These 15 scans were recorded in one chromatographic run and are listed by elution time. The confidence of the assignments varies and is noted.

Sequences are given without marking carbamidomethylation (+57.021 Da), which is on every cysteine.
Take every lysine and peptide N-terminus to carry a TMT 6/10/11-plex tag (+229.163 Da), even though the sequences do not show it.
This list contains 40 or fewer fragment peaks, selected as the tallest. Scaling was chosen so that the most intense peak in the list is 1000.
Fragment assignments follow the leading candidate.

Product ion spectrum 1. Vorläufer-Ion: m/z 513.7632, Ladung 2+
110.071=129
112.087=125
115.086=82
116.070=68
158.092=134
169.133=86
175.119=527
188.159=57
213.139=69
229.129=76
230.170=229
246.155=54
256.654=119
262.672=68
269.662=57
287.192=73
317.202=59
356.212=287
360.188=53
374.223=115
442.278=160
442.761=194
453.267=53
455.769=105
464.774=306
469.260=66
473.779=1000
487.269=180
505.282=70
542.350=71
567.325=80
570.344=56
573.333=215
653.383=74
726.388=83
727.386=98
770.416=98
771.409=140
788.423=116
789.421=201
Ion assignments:
175.119,y1 +R
573.333,y5
287.192,b1 +G
158.092,y1-NH3
360.188,y3-NH3
356.212,b2-H3PO4
453.267,b3-H3PO4
653.383,b5-H3PO4
464.774,p-H3PO4++
112.087,R-NH3 immonium
230.170,tag ion
Proposed peptides: {"GS[Phospho]PVTTR": "fairly high"}
PTMs: phosphorylation on S2; Protein: Nuclear receptor corepressor 2 (NCOR2, Q9Y618); Species: Homo sapiens

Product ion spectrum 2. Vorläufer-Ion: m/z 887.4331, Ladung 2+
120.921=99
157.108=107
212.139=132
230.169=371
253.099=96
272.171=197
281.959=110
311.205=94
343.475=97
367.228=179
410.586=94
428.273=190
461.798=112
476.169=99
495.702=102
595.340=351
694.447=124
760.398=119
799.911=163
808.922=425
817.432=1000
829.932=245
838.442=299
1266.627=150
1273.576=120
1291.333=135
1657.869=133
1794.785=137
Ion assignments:
272.171,y2 +PR
428.273,y3 +R
367.228,b1 +H
595.340,b3 +LD
157.108,y1-H2O
838.442,p-H3PO4++
230.169,tag ion
Proposed peptides: {"HLDRS[Phospho]PESDRPR": "medium", "HLDRSPES[Phospho]DRPR": "very low"}
Protein: RNA-binding protein 15 (RBM15, Q96T37); Species: Homo sapiens

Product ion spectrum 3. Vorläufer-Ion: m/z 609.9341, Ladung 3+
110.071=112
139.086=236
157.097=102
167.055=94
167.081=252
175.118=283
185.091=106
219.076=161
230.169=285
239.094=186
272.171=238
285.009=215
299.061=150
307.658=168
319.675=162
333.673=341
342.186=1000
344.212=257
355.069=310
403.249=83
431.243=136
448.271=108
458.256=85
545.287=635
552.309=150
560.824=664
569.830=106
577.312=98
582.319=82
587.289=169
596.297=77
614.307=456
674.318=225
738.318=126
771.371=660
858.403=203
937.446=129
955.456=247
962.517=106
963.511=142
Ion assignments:
175.118,y1 +R
738.318,y6
344.212,b1 +N
431.243,b2 +S
545.287,b3 +N
587.289,y5-CH4SO
674.318,y6-CH4SO
771.371,y7-CH4SO
858.403,y8-CH4SO
955.456,y9-CH4SO
614.307,b4-H3PO4
403.249,a2
230.169,tag ion
Proposed peptides: {"NSNS[Phospho]PPSPSSM[Oxidation]NQR": "fairly high"}
PTMs: phosphorylation on S4 and oxidation on M11; Protein: Interferon regulatory factor 2-binding protein 2 (IRF2BP2, Q7Z5L9); Species: Homo sapiens

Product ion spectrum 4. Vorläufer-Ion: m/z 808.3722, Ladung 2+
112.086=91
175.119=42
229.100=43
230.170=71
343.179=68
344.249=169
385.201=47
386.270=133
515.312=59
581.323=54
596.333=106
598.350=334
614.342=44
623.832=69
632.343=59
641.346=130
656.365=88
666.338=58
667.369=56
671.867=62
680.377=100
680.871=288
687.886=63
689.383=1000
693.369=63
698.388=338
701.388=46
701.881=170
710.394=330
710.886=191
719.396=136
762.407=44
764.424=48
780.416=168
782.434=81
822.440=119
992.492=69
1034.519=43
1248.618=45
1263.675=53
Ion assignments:
175.119,y1 +R
656.365,y5
386.270,b1 +R
515.312,b2 +E
385.201,y3-H2O
822.440,y7-H3PO4
598.350,b3-H3PO4
112.086,R-NH3 immonium
230.170,tag ion
Proposed peptides: {"RET[Phospho]PS[Phospho]PRPMR": "fairly high"}
PTMs: phosphorylation on T3 and phosphorylation on S5; Protein: Serine/arginine repetitive matrix protein 2 (SRRM2, Q9UQ35); Species: Homo sapiens

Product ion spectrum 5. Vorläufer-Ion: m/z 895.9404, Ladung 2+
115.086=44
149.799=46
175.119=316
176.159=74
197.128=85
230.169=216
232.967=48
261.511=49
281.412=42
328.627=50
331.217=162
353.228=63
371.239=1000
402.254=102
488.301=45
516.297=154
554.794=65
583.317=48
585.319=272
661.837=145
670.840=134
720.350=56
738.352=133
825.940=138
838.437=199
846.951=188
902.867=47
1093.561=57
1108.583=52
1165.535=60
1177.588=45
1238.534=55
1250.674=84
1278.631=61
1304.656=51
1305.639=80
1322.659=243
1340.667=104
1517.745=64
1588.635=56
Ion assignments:
175.119,y1 +R
371.239,y3 +PV
583.317,y5 +PD
1108.583,y11
554.794,y11++
331.217,b1 +T
402.254,b2 +A
516.297,b3 +N
353.228,y3-H2O
585.319,b4-H3PO4
1322.659,b12-H3PO4
661.837,b12-H3PO4++
488.301,a3
846.951,p-H3PO4++
197.128,internal PV
230.169,tag ion
Proposed peptides: {"TANS[Phospho]PGSGARPDPVR": "high"}
PTMs: phosphorylation on S4; Protein: Probable ATP-dependent RNA helicase DDX10 (DDX10, Q13206); Species: Homo sapiens

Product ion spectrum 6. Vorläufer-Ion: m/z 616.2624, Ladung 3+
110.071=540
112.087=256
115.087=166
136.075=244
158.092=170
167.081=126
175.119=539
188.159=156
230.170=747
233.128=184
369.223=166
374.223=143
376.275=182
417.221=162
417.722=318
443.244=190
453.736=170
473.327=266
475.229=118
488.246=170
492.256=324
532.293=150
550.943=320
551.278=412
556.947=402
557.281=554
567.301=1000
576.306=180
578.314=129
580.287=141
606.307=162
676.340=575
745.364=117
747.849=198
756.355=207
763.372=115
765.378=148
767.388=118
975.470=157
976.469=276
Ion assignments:
175.119,y1 +R
492.256,y4 +PYG
676.340,y6 +PS
374.223,b2 +SG
158.092,y1-NH3
475.229,y4-NH3
745.364,y7-H3PO4
443.244,b3-H3PO4
606.307,b4-H3PO4
453.736,b7-H3PO4++
112.087,R-NH3 immonium
136.075,Y immonium
230.170,tag ion
Proposed peptides: {"SGS[Phospho]YSGRS[Phospho]PSPYGR": "low", "SGS[Phospho]YS[Phospho]GRSPSPYGR": "very low", "SGSYS[Phospho]GRS[Phospho]PSPYGR": "very low", "S[Phospho]GSYSGRS[Phospho]PSPYGR": "very low"}
Protein: Cyclin-dependent kinase 12 (CDK12, Q9NYV4); Species: Homo sapiens

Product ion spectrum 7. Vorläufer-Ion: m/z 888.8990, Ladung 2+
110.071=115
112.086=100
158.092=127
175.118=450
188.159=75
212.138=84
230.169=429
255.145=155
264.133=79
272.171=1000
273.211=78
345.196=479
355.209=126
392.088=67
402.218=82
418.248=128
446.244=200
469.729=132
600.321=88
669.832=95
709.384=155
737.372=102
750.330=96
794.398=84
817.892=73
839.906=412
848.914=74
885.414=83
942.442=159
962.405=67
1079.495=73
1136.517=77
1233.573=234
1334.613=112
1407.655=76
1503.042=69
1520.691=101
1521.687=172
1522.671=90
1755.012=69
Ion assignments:
175.118,y1 +R
272.171,y2 +P
345.196,b1 +D
446.244,b2 +T
600.321,b4 +PG
737.372,b5 +H
794.398,b6 +G
469.729,b8++ +SG
158.092,y1-NH3
255.145,y2-NH3
355.209,y3-H3PO4
885.414,y8-H3PO4
942.442,y9-H3PO4
1079.495,y10-H3PO4
1136.517,y11-H3PO4
1233.573,y12-H3PO4
1334.613,y13-H3PO4
1407.655,b12-H3PO4
418.248,a2
709.384,a5
839.906,p-H3PO4++
110.071,H immonium
112.086,R-NH3 immonium
230.169,tag ion
Proposed peptides: {"DTPGHGSGWAET[Phospho]PR": "high"}
PTMs: phosphorylation on T12; Protein: Splicing factor 3B subunit 1 (SF3B1, O75533); Species: Homo sapiens

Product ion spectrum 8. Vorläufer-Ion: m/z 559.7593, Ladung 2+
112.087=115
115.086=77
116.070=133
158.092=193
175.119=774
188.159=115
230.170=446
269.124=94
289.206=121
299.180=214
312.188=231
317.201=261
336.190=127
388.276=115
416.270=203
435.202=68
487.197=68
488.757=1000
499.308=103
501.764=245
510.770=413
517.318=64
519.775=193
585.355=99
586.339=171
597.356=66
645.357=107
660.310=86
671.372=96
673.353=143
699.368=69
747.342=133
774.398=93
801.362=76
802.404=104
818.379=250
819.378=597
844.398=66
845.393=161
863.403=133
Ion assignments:
175.119,y1 +R
435.202,y3 +ME
317.201,b1 +S
416.270,b2 +V
517.318,b3 +T
158.092,y1-NH3
499.308,b3-H2O
586.339,b4-H3PO4
289.206,a1
388.276,a2
510.770,p-H3PO4++
112.087,R-NH3 immonium
230.170,tag ion
Proposed peptides: {"SVTS[Phospho]MER": "fairly high", "SVT[Phospho]SMER": "very low"}
PTMs: phosphorylation on S4; Protein: Tyrosine-protein kinase Fer (FER, P16591); Species: Homo sapiens

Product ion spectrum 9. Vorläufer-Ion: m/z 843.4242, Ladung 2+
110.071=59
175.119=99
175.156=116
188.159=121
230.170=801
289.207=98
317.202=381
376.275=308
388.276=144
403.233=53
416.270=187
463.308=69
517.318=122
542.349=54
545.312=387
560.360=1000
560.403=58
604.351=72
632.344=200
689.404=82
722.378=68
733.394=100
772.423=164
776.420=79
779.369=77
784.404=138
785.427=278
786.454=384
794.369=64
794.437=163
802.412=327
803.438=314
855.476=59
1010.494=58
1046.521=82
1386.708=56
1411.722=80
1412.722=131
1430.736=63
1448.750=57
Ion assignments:
376.275,y1 +K
463.308,y2 +S
560.360,y3 +P
689.404,y4 +E
786.454,y5 +P
317.202,b1 +S
416.270,b2 +V
545.312,b3 +E
632.344,b4 +S
733.394,b5 +T
542.349,y3-H2O
855.476,y6-H3PO4
802.412,b6-H3PO4
289.207,a1
388.276,a2
517.318,a3
604.351,a4
794.437,p-H3PO4++
230.170,tag ion
Proposed peptides: {"SVESTS[Phospho]PEPSK": "high"}
PTMs: phosphorylation on S6; Protein: Protein SON (SON, P18583); Species: Homo sapiens

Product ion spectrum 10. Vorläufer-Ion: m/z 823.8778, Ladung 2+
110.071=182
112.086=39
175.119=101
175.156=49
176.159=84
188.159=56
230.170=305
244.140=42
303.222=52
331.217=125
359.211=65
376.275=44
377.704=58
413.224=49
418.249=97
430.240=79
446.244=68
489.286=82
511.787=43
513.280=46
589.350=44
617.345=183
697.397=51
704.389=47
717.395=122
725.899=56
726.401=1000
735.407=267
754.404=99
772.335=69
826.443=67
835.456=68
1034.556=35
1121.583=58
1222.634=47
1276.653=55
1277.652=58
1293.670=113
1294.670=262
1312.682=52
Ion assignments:
175.119,y1 +R
331.217,b1 +T
418.249,b2 +S
489.286,b3 +A
617.345,b4 +Q
754.404,b5 +H
413.224,b6++ +A
244.140,y2-H3PO4
430.240,y4-H3PO4
303.222,a1
589.350,a4
110.071,H immonium
112.086,R-NH3 immonium
230.170,tag ion
Proposed peptides: {"TSAQHALT[Phospho]SVS[Phospho]R": "medium", "TSAQHALT[Phospho]S[Phospho]VSR": "very low"}
Protein: C-X-C chemokine receptor type 4 (CXCR4, P61073); Species: Homo sapiens

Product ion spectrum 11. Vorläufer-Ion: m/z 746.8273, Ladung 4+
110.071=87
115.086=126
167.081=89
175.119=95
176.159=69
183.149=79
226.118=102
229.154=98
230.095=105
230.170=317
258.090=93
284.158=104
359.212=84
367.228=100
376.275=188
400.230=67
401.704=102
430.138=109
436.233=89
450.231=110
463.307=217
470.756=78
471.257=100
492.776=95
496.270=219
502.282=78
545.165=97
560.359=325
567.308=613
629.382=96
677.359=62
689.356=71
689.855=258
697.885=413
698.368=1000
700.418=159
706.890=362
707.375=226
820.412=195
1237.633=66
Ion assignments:
376.275,y1 +K
463.307,y2 +S
560.359,y3 +P
367.228,b1 +H
496.270,b2 +E
567.308,b3 +A
284.158,b3++
629.382,y4-H3PO4
700.418,y5-H3PO4
820.412,b6-H3PO4
430.138,internal PCGD
545.165,internal PCGDD
110.071,H immonium
230.170,tag ion
Proposed peptides: {"HEAPSS[Phospho]PISGQPCGDDQNAS[Phospho]PSK": "medium", "HEAPS[Phospho]SPISGQPCGDDQNAS[Phospho]PSK": "very low", "HEAPSSPIS[Phospho]GQPCGDDQNAS[Phospho]PSK": "very low"}
Protein: Nuclear receptor corepressor 1 (NCOR1, O75376); Species: Homo sapiens

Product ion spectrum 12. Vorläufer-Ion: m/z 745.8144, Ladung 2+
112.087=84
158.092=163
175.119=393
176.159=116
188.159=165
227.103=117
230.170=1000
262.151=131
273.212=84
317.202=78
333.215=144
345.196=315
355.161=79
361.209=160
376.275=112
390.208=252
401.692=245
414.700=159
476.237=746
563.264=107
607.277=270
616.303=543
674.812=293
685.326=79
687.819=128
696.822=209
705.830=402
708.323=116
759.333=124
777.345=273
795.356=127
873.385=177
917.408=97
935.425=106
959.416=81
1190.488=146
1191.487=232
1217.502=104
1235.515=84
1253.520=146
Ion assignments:
175.119,y1 +R
262.151,y2 +S
390.208,y3 +Q
616.303,y5 +PE
361.209,b1 +M
476.237,b2 +D
607.277,b3 +M
708.323,b4 +T
158.092,y1-NH3
685.326,y6-H3PO4
917.408,y8-H3PO4
777.345,b5-H3PO4
333.215,a1
696.822,p-H3PO4++
227.103,internal PE
355.161,internal PEQ
112.087,R-NH3 immonium
230.170,tag ion
Proposed peptides: {"MDMTS[Phospho]PEQSR": "high"}
PTMs: phosphorylation on S5; Protein: Chromosome alignment-maintaining phosphoprotein 1 (CHAMP1, Q96JM3); Species: Homo sapiens

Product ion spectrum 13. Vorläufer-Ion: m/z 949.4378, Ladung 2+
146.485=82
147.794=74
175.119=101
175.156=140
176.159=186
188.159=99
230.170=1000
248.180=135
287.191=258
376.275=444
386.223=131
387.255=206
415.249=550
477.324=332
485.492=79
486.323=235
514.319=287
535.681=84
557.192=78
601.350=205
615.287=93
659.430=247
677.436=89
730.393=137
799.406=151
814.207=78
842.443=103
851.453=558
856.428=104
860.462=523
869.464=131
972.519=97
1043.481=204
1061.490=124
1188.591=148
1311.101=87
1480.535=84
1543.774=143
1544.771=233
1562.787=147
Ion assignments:
376.275,y1 +K
477.324,y2 +T
287.191,b1 +G
415.249,b2 +Q
514.319,b3 +V
601.350,b4 +S
730.393,b5 +E
659.430,y4-H3PO4
799.406,b6-H3PO4
1043.481,b8-H3PO4
387.255,a2
486.323,a3
230.170,tag ion
Proposed peptides: {"GQVSES[Phospho]EDS[Phospho]ITK": "high"}
PTMs: phosphorylation on S6 and phosphorylation on S9; Protein: Chromosome-associated kinesin KIF4A (KIF4A, O95239); Species: Homo sapiens

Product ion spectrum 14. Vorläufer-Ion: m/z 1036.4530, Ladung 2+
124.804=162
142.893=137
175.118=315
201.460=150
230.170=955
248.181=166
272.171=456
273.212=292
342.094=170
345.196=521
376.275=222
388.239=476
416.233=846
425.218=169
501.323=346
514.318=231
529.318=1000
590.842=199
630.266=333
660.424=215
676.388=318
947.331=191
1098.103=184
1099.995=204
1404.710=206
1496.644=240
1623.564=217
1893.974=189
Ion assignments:
175.118,y1 +R
272.171,y2 +P
345.196,b1 +D
416.233,b2 +A
529.318,b3 +L
676.388,b4 +F
630.266,y5-H3PO4
388.239,a2
501.323,a3
230.170,tag ion
Proposed peptides: {"DALFPAEGGAADCES[Phospho]PR": "fairly high"}
PTMs: phosphorylation on S15; Protein: WASP homolog-associated protein with actin, membranes and microtubules (WHAMM, Q8TF30); Species: Homo sapiens

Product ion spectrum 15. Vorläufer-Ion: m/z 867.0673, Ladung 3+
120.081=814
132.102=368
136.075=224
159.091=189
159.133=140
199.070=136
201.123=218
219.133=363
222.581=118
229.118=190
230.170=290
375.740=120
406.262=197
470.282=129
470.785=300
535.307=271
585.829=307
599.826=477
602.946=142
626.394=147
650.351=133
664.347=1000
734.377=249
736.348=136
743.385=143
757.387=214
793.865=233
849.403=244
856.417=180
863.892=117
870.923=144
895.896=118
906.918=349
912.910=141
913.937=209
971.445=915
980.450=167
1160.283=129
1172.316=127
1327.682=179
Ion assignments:
132.102,y1 +L
219.133,y2 +S
406.262,b3++ +SKH
470.785,b4++ +E
535.307,b5++ +E
599.826,b6++ +E
1327.682,b7 +E
664.347,b7++
757.387,b8++ +W
201.123,y2-H2O
856.417,b10-H3PO4++
913.937,b11-H3PO4++
971.445,b12-H3PO4++
229.118,internal DL
159.091,W immonium
230.170,tag ion
Proposed peptides: {"SKHEEEEWT[Phospho]DDDLVESL": "high"}
PTMs: phosphorylation on T9; Protein: Cyclin-H (CCNH, P51946); Species: Homo sapiens

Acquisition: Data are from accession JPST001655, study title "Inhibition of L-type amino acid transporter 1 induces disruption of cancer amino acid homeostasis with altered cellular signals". The material is from Homo sapiens. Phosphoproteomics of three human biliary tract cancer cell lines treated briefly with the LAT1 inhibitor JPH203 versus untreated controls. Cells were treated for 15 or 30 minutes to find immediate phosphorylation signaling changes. Sample details: material: biliary tract cancer cells; strain: KKU-100; time: 30 min; extract: Fe(III)-IMAC phosphopeptide enrichment. Peptides were produced with trypsin as the protease. Acquisition instrument: Q Exactive.